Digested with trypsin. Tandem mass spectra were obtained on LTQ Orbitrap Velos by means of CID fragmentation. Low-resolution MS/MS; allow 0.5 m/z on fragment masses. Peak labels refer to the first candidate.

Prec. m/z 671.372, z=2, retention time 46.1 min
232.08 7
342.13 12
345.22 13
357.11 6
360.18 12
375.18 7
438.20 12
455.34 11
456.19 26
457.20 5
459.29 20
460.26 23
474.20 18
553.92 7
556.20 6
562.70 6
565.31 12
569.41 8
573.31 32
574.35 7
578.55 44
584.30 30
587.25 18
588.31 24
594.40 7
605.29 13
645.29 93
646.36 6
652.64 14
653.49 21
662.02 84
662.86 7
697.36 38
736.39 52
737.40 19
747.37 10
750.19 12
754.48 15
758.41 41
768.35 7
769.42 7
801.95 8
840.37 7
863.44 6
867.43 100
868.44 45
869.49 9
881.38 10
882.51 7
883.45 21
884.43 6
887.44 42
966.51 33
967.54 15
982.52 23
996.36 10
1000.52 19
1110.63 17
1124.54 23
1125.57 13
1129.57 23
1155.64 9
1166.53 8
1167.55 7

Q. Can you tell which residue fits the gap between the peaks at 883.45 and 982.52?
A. Gap 99.07: valine (V), residue mass 99.07.

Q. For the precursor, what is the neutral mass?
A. Subtract 1.00728 from the m/z and multiply the result by 2: 1340.729 Da.

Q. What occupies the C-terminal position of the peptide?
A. R = arginine.

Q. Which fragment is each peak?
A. y2 232.08, b3 or y3-18 342.13, y3 360.18, b4 455.34, y4 459.29, y10^2 565.31, b5 584.30, y5 588.31, y6 645.29, y6+i 646.36, precursor-18^2 662.02, b6 697.36, b7-18 736.39, b7-18+i 737.40, b7 754.48, y7 758.41, b8 883.45, b8+i 884.43, y8 887.44, b9 982.52, y9 1000.52, b10 1110.63, y10 1129.57

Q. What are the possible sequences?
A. IVEIEIGEVQGR 99%